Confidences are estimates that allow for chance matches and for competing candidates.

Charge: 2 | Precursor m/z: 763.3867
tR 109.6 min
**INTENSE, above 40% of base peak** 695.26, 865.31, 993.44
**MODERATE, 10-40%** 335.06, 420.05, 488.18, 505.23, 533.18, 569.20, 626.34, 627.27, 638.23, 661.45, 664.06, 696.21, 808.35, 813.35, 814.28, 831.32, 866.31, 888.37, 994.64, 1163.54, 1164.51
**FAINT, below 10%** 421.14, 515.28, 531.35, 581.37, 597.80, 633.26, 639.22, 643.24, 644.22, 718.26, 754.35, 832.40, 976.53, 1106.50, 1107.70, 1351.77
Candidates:
* AGAYGIQGLGGC(cam)FVR (confidence 0.99)
Modifications: carbamidomethylation on C12; Calculated mass: 1524.7507 Da; Mass error: +5.3 ppm; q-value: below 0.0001; Order taken from the database: A1-A3, F13-R15
Fragment ions: y6 = 695.26; y8 = 865.31; y9 = 993.44; y8 isotope = 866.31; b6 = 533.18; a6 = 505.23; b7 = 661.45; y5 = 638.23; b9 = 831.32; y6 isotope = 696.21; y11 = 1163.54; y12++ = 664.06; y7 = 808.35; b9-H2O = 813.35; y11 isotope = 1164.51; b10 = 888.37; a4 = 335.06; b5 = 420.05; y10 = 1106.50; b7-NH3 = 644.22; b7-H2O = 643.24; y3 = 421.14; b9 isotope = 832.40; y4 = 581.37; y5 isotope = 639.22; p-H2O++ = 754.35; b6-H2O = 515.28; b8 = 718.26; a7 = 633.26; y10 isotope = 1107.70

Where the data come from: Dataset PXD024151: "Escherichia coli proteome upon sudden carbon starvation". The sample was sourced from Escherichia coli. Conditions of this sample: material: cells. Protein digestion was performed with trypsin. MS/MS on LTQ Orbitrap Elite, fragmentation by CID. MS2 resolution: low (0.5 m/z tolerance).